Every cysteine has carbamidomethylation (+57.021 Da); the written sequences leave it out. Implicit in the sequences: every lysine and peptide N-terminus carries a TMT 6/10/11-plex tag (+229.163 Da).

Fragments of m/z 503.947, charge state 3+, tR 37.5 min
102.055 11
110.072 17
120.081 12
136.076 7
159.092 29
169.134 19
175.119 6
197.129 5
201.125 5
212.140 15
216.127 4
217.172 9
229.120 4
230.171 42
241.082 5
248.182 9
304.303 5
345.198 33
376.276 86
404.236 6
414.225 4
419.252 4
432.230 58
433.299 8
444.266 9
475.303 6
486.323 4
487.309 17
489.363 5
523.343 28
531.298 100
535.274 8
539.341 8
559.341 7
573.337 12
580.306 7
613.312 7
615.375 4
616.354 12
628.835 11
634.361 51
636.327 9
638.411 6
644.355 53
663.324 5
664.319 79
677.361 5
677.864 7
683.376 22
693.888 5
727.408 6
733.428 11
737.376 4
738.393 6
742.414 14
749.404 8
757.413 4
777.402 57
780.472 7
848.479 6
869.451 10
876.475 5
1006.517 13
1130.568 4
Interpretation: SMSELVEEK (confidence 0.98)
Modified residues: only the fixed ones
Chemical formula: C59[13C]8H114N12[15N]2O22S
Calculated monoisotopic mass: 1508.8162 Da
Share of listed intensity explained: 38%
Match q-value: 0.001
Protein match: SPHK1 interactor, AKAP domain containing (Sphkap, A0A8I6AFF4)
Neutral mass: 1508.819 Da
Identified fragments:
102.055 11 E immonium
110.072 17 ?
120.081 12 ?
136.076 7 ?
159.092 29 ?
169.134 19 ?
175.119 6 ?
197.129 5 ?
201.125 5 ?
212.140 15 ?
216.127 4 ?
217.172 9 ?
229.120 4 ?
230.171 42 tag ion
241.082 5 ?
248.182 9 ?
304.303 5 ?
345.198 33 ?
376.276 86 y1
404.236 6 ?
414.225 4 ?
419.252 4 ?
432.230 58 ?
433.299 8 ?
444.266 9 ?
475.303 6 ?
486.323 4 ?
487.309 17 y2-H2O
489.363 5 ?
523.343 28 ?
531.298 100 ?
535.274 8 b3
539.341 8 ?
559.341 7 ?
573.337 12 ?
580.306 7 ?
613.312 7 ?
615.375 4 ?
616.354 12 y3-H2O
628.835 11 ?
634.361 51 y3
636.327 9 a4
638.411 6 ?
644.355 53 ?
663.324 5 ?
664.319 79 b4
677.361 5 ?
677.864 7 ?
683.376 22 ?
693.888 5 ?
727.408 6 ?
733.428 11 y4
737.376 4 ?
738.393 6 ?
742.414 14 ?
749.404 8 a5
757.413 4 ?
777.402 57 b5
780.472 7 ?
848.479 6 a6
869.451 10 ?
876.475 5 b6
1006.517 13 ?
1130.568 4 ?

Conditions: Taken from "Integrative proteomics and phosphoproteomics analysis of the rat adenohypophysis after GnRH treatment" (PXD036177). The origin of the sample is Rattus norvegicus. Conditions of this sample: material: adenohypophysis; multiplexed conditions: negative control and GnRH (gonadorelin) treated. Cleaved with trypsin. Instrument: Q Exactive HF; fragmentation: HCD.